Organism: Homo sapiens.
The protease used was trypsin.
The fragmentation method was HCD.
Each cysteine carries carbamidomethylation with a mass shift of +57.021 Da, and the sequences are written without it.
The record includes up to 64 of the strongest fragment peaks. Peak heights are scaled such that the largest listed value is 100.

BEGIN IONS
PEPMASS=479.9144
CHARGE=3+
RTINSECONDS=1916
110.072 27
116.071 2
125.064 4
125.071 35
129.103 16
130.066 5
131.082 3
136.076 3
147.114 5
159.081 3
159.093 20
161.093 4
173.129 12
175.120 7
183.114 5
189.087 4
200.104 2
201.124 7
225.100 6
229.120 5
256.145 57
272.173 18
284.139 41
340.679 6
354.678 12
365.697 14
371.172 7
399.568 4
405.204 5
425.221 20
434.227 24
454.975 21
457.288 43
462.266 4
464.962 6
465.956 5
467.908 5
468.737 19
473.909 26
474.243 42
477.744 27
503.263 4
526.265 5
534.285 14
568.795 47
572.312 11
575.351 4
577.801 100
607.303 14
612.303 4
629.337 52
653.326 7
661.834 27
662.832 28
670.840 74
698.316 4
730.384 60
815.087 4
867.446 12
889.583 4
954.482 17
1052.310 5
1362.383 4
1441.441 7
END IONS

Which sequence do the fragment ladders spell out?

Precursor (3+) at m/z 479.9144: neutral mass 1436.721 Da.

y ions, from the C-terminus, starting at water plus a proton (19.018):
y1 175.120: +156.102 = R
y2 272.173: +97.053 = P
y4 457.288: +185.115 = a gap (could be G + K, in either order)
y5 572.312: +115.024 = D
y6 629.337: +57.025 = G
y7 730.384: +101.047 = T
y8 867.446: +137.062 = H
y9 954.482: +87.036 = S
Last y -> MH+ (whole peptide): 483.25 = a gap of unknown composition

Starting from a proton (1.007), the b series reads from the N-terminus:
b2 284.139: +283.132 = a gap (could be P + W, in either order)
b3 371.172: +87.033 = S

From b 371.172, y 954.482 and the neutral mass: 113.08 = L/I

What the steps support is (283.132 Da)SLSHTGD(185.115 Da)PR; they leave the rest open. Leu and Ile weigh the same, so both are written L.

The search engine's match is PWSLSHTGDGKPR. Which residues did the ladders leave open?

- PW: calculated 283.132, observed 283.132
- GK: calculated 185.116, observed 185.115
The peptide's calculated mass is 1436.716 Da.

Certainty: 99%
Annotation:
imm H	110.072
imm W	159.093
int SL-CO	173.129
y1	175.120
int SL-H2O	183.114
int SL	201.124
int SH	225.100
a2	256.145
y2	272.173
b2	284.139
b6²⁺	354.678
y7²⁺	365.697
b3	371.172
b7²⁺	405.204
y8-H2O²⁺	425.221
y8²⁺	434.227
y4	457.288
y9-H2O²⁺	468.737
parent-H2O³⁺	473.909
parent-NH3³⁺	474.243
y9²⁺	477.744
y10²⁺	534.285
y11-H2O²⁺	568.795
y5	572.312
y11²⁺	577.801
y6-NH3	612.303
y6	629.337
y12-H2O²⁺	661.834
y12²⁺	670.840
y7	730.384
y8	867.446
y9	954.482